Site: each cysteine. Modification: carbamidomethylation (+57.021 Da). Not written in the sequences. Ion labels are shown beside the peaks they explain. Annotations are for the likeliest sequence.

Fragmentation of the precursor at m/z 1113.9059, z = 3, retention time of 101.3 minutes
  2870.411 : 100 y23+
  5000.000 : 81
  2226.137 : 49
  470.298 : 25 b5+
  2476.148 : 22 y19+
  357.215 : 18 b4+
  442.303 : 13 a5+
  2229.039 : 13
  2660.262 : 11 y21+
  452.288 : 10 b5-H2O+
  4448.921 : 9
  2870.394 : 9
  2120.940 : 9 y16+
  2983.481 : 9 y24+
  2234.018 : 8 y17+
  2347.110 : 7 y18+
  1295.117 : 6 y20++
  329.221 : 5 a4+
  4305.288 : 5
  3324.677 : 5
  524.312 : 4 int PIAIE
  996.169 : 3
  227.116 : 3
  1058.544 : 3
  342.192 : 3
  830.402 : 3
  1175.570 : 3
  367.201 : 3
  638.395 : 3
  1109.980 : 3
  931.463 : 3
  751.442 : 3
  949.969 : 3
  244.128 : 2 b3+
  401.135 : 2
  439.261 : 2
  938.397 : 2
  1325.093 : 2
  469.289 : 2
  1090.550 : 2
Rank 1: ATALLPIAIELLYYTLDCSELNCEELRR (0.90)
PTMs: only the fixed ones; Calculated monoisotopic mass: 3338.6891 Da; Cleavages seen: 9 of 27; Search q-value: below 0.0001; Neutral mass: 3338.696 Da; Residues whose order the peaks leave open: A1-A3, P6-I7, Y13-R28

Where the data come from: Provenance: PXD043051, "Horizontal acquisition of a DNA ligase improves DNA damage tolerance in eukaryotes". Taxonomy: Adineta vaga. Conditions of this sample: material: whole animal soluble protein extract. Proteolysis was carried out with trypsin. The instrument used was timsTOF Pro.